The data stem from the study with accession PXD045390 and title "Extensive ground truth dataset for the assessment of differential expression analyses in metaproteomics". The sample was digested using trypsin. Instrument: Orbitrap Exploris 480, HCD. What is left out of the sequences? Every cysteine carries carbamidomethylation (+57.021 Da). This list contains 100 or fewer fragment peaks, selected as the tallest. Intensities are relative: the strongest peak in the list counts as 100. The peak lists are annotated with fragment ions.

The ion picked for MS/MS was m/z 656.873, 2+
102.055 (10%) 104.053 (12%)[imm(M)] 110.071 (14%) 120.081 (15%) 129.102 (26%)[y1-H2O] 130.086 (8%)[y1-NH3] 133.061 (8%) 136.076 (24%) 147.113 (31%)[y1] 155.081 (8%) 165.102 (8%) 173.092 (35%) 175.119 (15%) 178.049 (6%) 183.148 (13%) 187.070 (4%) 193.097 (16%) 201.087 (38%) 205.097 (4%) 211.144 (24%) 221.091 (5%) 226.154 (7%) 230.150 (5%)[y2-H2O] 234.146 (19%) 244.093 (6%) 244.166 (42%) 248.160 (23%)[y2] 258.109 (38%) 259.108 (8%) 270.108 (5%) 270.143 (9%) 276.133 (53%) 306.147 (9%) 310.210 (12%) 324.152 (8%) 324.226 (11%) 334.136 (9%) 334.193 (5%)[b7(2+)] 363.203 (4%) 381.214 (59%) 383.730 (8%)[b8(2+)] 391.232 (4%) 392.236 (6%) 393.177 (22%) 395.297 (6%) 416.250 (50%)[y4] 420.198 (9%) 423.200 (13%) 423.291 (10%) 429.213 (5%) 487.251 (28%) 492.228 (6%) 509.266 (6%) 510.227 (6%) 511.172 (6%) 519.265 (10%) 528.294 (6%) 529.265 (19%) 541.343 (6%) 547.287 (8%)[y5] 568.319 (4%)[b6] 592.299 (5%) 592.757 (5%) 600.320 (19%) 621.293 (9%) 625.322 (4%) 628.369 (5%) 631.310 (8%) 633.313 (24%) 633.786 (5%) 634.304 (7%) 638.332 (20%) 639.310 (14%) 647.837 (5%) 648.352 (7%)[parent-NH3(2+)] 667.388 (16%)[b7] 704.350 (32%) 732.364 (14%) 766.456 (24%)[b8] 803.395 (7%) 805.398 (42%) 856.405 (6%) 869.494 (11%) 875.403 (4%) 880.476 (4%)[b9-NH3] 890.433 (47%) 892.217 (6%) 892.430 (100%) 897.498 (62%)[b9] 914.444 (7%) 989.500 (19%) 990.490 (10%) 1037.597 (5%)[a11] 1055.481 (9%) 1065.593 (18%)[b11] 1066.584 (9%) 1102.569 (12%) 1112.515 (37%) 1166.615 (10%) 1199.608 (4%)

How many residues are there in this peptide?
Its length is 13 residues.

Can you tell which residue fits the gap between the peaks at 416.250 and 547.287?
Gap: 131.037 | Match: methionine (M) | Residue mass: 131.040

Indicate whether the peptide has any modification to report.
No modification to report.

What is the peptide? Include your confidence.
RAAPTAVVMPATK
Reliability: 99%

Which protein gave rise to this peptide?
SHOCT domain-containing protein (RL2095, Q1MHH6, Rhizobium johnstonii), residues 43 to 55; the same sequence is also encoded elsewhere (other genes: 13).

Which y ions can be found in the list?
y1, y2, y4 and y5.

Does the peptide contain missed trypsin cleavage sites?
1, on the C-terminal side of R1.

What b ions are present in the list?
b6, b7, b8, b9 and b11.